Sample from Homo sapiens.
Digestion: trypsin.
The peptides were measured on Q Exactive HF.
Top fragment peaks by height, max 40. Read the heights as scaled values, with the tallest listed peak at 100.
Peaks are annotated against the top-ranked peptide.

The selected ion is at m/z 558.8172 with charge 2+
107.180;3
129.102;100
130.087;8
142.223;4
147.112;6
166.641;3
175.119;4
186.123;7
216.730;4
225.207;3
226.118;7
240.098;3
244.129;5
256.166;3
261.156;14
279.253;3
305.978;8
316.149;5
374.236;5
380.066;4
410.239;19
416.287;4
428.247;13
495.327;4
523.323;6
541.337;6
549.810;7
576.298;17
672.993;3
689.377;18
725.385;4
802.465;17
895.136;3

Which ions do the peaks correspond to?
147.112 y1 +K, 261.156 y2 +N, 374.236 y3 +I, 576.298 y5 +SD, 689.377 y6 +I, 802.465 y7 +L, 428.247 b4, 541.337 b5 +I, 129.102 y1-H2O, 130.087 y1-NH3, 244.129 y2-NH3, 410.239 b4-H2O, 523.323 b5-H2O, 725.385 b7-H2O, 549.810 precursor-H2O^2+, 186.123 int GK, 316.149 int ISD

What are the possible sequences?
EGKLISDINK
Confidence: 99%
Other possibilities: none

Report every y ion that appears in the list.
y1, y2, y3, y5, y6 and y7.

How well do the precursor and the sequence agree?
Calculation gives m/z 558.8166, hence an error of +1.1 ppm.